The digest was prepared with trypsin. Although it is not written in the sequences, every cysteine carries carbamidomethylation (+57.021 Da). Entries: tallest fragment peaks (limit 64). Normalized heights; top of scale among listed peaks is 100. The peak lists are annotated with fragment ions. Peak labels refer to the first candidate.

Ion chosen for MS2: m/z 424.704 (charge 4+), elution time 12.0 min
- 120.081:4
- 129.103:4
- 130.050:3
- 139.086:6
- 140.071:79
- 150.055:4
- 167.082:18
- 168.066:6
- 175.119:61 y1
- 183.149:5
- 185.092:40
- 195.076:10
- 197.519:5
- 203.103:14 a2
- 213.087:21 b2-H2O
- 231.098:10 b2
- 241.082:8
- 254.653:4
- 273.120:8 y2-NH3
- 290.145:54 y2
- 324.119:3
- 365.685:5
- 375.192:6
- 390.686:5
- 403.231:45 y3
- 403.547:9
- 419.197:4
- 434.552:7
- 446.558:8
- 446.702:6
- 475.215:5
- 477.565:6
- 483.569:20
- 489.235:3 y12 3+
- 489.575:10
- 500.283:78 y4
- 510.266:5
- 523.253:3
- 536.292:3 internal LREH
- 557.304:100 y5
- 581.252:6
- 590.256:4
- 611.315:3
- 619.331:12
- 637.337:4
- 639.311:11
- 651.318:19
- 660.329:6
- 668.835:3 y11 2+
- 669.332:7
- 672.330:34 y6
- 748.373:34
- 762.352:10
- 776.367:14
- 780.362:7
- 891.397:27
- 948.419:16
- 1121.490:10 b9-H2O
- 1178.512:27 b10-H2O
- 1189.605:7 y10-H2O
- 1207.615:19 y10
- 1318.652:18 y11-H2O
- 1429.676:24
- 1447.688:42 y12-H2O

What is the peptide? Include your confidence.
1) ETEELREHDGPIDR (prob. 0.99)

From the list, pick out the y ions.
y1, y2, y3, y4, y5, y6, y10, y11 and y12.

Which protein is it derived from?
F-box domain-containing protein (SMACR_01761, A0A8S9A2V6), residues 630 to 643.

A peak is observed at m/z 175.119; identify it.
m/z 175.119 is labelled y1, which refers to the last residue (R), charge 1+.

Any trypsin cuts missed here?
The sequence shows 1: after R6.